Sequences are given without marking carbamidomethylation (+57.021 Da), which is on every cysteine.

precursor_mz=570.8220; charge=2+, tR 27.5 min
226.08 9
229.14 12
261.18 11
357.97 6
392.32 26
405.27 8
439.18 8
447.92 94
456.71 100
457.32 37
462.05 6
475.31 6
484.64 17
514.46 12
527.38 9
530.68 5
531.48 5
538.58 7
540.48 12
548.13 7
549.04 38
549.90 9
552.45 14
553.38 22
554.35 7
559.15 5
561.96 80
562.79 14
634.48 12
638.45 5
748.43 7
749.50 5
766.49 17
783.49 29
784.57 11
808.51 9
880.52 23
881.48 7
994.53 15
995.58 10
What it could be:
#1 LDEPVRAVNK, very strong, 99%
Modifications: none; Elemental formula: C49H85N15O16; Protein: Probable glycine dehydrogenase (decarboxylating) subunit 1 (gcvPA, P54376); Position in protein: 390-399; Organism: Bacillus subtilis; Precursor neutral mass: 1139.629 Da
Ion assignments: b2 = 229.14; y2 = 261.18; y7++ = 392.32; y8-H2O++ = 447.92; y8++ = 456.71; y9++ = 514.46; b5 = 554.35; p-H2O++ = 561.96; y7-NH3 = 766.49; y7 = 783.49; y7 M+1 = 784.57; b8 = 880.52; b8 M+1 = 881.48; b9 = 994.53; b9 M+1 = 995.58

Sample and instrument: The sample originates from Bacillus subtilis subsp. subtilis str. 168. Sample details: strain: 168 trp+; material: cells; extract: Lys-C digest; method: LTQ Orbitrap Elite, CID. The method of fragmentation was CID. The fragment scans are low resolution (about ±0.5 m/z).